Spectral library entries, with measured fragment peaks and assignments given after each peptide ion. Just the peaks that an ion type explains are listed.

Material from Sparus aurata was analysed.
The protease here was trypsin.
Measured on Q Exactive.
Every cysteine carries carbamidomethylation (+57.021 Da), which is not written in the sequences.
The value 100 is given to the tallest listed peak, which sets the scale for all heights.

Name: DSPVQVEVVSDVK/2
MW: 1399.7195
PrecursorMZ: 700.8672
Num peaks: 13
101.071 22 immonium Q
129.102 18 y1-H2O
130.086 26 y1-NH3
147.113 32 y1
169.133 100 internal PV-CO
197.128 44 internal PV
246.180 51 y2
325.186 46 internal PVQ
448.240 38 y4
547.307 38 y5
775.420 46 y7
874.485 49 y8
1002.542 40 y9
Confidence: near certain, 99%

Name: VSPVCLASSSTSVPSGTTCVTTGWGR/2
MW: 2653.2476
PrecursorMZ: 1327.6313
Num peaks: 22
232.140 7 y2
266.150 3 b3-H2O
357.159 7 internal PVC
470.245 3 internal PVCL
475.242 4 y4
541.280 4 internal PVCLA
576.288 5 y5
628.312 9 internal PVCLAS
656.342 5 b6
677.333 10 y6
727.377 6 b7
1195.548 4 y11
1361.624 4 y13-H2O
1362.630 5 y13-NH3
1379.636 100 y13
1478.709 9 y14
1565.730 7 y15
1666.776 4 y16
1753.803 6 y17
1840.848 8 y18
1927.882 12 y19
1998.920 7 y20
Confidence: near certain, 99%